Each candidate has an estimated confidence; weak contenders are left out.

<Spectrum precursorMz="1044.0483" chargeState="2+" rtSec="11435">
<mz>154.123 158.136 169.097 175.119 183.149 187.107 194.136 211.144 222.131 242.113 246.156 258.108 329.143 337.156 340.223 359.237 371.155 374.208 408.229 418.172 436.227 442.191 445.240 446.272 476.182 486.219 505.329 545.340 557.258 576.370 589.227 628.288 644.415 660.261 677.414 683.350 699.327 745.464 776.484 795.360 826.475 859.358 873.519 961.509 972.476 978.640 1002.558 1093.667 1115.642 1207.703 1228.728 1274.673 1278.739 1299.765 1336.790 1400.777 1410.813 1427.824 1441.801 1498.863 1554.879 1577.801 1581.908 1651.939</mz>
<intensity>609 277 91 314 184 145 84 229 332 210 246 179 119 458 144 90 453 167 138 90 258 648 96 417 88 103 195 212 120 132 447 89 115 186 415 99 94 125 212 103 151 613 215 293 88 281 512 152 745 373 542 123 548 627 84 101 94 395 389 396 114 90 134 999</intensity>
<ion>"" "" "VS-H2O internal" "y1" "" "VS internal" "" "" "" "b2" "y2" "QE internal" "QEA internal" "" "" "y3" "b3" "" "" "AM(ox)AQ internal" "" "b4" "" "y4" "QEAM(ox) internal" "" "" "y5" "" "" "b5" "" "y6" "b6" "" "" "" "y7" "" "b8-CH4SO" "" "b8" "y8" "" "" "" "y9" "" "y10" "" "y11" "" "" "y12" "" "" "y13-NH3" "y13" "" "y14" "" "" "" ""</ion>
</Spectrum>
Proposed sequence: (ac)-AQEAM(ox)AQAIIEQTVVSLAR
Match confidence: 0.99
Modified residues: acetylation on the N-terminus and oxidation on M5
Calculated monoisotopic mass: 2086.0729 Da
Error: +4.4 ppm
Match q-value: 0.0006
Protein: Thioredoxin domain-containing protein (CHLRE_01g037800v5, A8HMA7)
Position in protein: 2-20
Order taken from the database: A1-Q2

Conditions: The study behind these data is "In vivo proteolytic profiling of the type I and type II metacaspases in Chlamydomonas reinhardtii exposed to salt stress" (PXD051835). Taxon: Chlamydomonas reinhardtii. Sample details: material: cells; extract: N-terminal peptides enriched by strong cation exchange; mix: wild type (light label) and metacaspase mutant (heavy label). Protease: trypsin. Instrument: Q Exactive HF, HCD.